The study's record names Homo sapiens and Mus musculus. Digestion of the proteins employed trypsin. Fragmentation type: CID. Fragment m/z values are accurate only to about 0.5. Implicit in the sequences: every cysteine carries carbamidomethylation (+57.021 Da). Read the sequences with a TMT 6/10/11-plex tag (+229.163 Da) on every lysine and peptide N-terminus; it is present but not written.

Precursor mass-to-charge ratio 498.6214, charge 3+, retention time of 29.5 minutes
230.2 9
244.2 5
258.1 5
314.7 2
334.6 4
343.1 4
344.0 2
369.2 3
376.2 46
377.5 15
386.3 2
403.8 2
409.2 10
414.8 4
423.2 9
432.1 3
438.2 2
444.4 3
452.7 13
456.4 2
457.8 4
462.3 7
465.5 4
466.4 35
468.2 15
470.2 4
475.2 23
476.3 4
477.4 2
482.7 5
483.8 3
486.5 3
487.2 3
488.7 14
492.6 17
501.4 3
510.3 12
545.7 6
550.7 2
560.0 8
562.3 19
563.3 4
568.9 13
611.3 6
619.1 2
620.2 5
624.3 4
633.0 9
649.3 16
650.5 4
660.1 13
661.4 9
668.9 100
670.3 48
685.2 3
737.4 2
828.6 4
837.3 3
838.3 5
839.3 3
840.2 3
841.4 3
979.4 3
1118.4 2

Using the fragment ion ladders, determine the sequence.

Converting the precursor at m/z 498.6214 (3+) to neutral mass gives 1492.842 Da.

In the y series, reading runs from the C-terminus and begins at water plus a proton (19.018):
y1 376.2: +357.2 = K(+229.16)
y2 475.2: +99.0 = V
y3 562.3: +87.1 = S
y4 649.3: +87.0 = S
y ion 979.4: +330.1 = an open gap
Between the last y ion and the whole peptide (MH+): 514.4 = a gap (could be E + R, or V + W, after taking off the terminal +229.16, in either order)

b ladder (N-terminus first), start = proton (1.007):
b1 386.3: +385.3 = R with the terminal +229.16
b ion 685.2: +298.9 = a gap (could be L/I + W, in either order)
b ion 1118.4: +433.2 = an open gap
Gap from the last b ion to MH+ - H2O: 357.4 = K(+229.16)

Across the two ladders, b 386.3 to the complement of y 979.4: 129.2 = E
Across the two ladders, b 685.2 to the complement of y 979.4: 169.7 = a gap (could be A + V, or G + L/I, in either order)
Across the two ladders, b 685.2 to the complement of y 649.3: 160.4 = C(+57.02)

Combined: RE<gap 169.7>CSSVK. These steps give only the mass of each gap.

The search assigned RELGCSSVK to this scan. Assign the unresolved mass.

LG accounts for the 169.7 gap (calc. 170.106).
Whole peptide: calculated 1492.844 Da, measured 1492.842.

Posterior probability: 0.99
Assigned peaks: 376.2 (y1) | 475.2 (y2) | 562.3 (y3) | 649.3 (y4) | 979.4 (y7) | 386.3 (b1) | 685.2 (b4) | 343.1 (b4++) | 423.2 (b5++) | 466.4 (b6++) | 510.3 (b7++) | 1118.4 (b8) | 611.3 (b3-NH3) | 492.6 (prec-H2O+++) | 476.3 (y2 13C) | 563.3 (y3 13C)